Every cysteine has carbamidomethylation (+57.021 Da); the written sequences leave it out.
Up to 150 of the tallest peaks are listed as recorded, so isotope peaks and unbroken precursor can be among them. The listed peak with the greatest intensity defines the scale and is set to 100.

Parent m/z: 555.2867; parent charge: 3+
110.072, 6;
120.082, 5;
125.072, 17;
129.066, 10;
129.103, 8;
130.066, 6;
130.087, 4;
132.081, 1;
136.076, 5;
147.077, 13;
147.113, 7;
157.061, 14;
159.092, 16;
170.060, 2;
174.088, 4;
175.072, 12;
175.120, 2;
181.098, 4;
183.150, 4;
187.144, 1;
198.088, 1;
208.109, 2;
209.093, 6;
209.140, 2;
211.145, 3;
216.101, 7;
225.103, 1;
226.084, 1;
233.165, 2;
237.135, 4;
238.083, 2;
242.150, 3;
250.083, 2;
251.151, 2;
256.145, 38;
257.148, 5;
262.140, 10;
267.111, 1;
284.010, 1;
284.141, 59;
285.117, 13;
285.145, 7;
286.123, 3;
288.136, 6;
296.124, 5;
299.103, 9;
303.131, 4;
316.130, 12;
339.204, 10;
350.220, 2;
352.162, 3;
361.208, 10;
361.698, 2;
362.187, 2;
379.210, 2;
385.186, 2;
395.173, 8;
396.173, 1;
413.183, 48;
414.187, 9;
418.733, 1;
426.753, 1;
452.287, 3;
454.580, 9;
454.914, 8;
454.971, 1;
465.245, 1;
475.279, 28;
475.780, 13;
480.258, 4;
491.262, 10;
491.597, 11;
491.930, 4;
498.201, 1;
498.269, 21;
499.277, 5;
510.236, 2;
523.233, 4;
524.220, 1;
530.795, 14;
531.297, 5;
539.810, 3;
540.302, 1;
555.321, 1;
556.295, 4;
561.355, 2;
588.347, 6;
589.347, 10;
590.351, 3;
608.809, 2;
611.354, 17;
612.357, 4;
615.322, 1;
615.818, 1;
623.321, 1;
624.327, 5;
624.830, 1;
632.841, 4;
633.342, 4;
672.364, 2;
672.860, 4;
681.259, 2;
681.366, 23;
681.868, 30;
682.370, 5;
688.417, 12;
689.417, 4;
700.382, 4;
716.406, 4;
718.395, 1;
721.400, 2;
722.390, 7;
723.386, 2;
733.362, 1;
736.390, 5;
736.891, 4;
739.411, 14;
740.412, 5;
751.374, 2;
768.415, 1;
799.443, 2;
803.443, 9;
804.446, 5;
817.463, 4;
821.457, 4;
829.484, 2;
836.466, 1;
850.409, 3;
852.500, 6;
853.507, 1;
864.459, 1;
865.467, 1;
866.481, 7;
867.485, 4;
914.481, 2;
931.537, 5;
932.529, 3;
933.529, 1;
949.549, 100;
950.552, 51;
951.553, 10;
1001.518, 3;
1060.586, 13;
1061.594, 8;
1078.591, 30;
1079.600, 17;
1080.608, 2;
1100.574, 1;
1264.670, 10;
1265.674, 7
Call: SSQPWEPLQLHVDK (secure)
PTMs: none | Chemical formula: C75H114N20O23 | Monoisotopic mass: 1662.8366 Da | Share of listed intensity explained: 81% | Bond coverage: 12 of 13 | Protein match: Erythropoietin (EPO, P01588) | Neutral mass: 1662.838 Da | Stretches of unproven order: none
Assigned peaks:
110.072 immonium H
129.103 y1-H2O
130.087 y1-NH3
147.077 a2
147.113 y1
157.061 b2-H2O
159.092 immonium W
175.072 b2
183.150 PL-CO internal
198.088 SQ-H2O internal
209.140 HV-CO internal
211.145 PL internal
216.101 SQ internal
237.135 HV internal
242.150 LQ internal
251.151 LH internal
256.145 PW-CO internal
257.148 PW-CO internal isotope
262.140 y2
284.141 PW internal
285.117 b3-H2O
285.145 PW internal isotope
286.123 b3-H2O isotope
288.136 WE-CO internal
303.131 b3
316.130 WE internal
339.204 PLQ internal
350.220 LHV internal
352.162 HVD internal
361.208 y3
361.698 y6-NH3^2+
379.210 QLH internal
395.173 PWE-H2O internal
396.173 PWE-H2O internal isotope
413.183 PWE internal
414.187 PWE internal isotope
426.753 y7^2+
452.287 PLQL internal
454.580 y11^3+
454.914 y11^3+ isotope
465.245 LHVD internal
475.279 y8^2+
475.780 y8^2+ isotope
480.258 y4-H2O
498.269 y4
499.277 y4 isotope
510.236 PWEP internal
530.795 y9-H2O^2+
531.297 y9-H2O^2+ isotope
589.347 PLQLH internal
590.351 PLQLH internal isotope
611.354 y5
612.357 y5 isotope
623.321 PWEPL internal
624.327 y10-NH3^2+
624.830 y10-NH3^2+ isotope
632.841 y10^2+
633.342 y10^2+ isotope
672.364 y11-H2O^2+
672.860 y11-NH3^2+
681.366 y11^2+
681.868 y11^2+ isotope
682.370 y11^2+ 2nd isotope
688.417 PLQLHV internal
689.417 PLQLHV internal isotope
721.400 y6-H2O
722.390 y6-NH3
736.390 y12-H2O^2+
736.891 y12-H2O^2+ isotope
739.411 y6
740.412 y6 isotope
852.500 y7
853.507 y7 isotope
931.537 y8-H2O
932.529 y8-NH3
933.529 y8-NH3 isotope
949.549 y8
950.552 y8 isotope
951.553 y8 2nd isotope
1060.586 y9-H2O
1061.594 y9-H2O isotope
1078.591 y9
1079.600 y9 isotope
1080.608 y9 2nd isotope
1264.670 y10
1265.674 y10 isotope

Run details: The sample under study is from Homo sapiens. Acquired with HCD fragmentation.